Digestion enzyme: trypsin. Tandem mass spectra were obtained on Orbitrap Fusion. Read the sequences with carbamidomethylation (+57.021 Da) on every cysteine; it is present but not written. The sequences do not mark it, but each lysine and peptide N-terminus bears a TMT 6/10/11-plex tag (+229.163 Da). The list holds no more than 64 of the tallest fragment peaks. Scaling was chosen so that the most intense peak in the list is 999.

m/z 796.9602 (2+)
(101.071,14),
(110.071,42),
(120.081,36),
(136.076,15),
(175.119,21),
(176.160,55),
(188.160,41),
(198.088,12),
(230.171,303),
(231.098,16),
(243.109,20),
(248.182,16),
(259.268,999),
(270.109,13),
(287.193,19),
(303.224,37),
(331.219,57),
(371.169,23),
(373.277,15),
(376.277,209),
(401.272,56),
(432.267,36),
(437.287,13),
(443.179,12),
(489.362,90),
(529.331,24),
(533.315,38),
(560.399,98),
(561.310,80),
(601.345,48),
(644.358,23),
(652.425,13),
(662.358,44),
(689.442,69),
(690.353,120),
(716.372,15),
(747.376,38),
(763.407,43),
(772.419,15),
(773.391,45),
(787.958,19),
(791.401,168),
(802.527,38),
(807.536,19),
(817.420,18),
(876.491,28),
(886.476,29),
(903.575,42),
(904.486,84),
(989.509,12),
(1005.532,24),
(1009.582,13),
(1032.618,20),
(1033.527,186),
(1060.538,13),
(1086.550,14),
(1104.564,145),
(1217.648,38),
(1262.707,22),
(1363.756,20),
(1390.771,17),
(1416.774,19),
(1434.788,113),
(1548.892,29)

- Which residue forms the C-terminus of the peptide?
  K = lysine.

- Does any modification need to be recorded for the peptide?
  Nope.

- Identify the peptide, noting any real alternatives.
  TTEETIEAIK
Confidence in the match: secure

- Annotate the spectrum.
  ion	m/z
cleaved tag	230.171
y1	376.277
b7	1033.527
b5	791.401
b8	1104.564
b4	690.353
y3	560.399
y2	489.362
b6	904.486
b3	561.310
y4	689.442
b1	331.219
b5-H2O	773.391
a4	662.358
a5	763.407
y6	903.575
b9	1217.648
a3	533.315
y5	802.527
a1	303.224
b2	432.267
b6-H2O	886.476
a6	876.491
a7	1005.532
y9	1262.707
y7	1032.618
precursor-H2O++	787.958
int(TE)	231.098
b8-H2O	1086.550

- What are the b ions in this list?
  b1, b2, b3, b4, b5, b6, b7, b8 and b9.

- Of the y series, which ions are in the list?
  y1, y2, y3, y4, y5, y6, y7 and y9.

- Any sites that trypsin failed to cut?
  No, none.

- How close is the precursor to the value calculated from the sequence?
  We calculate m/z 796.9610, so the error is -1.0 ppm.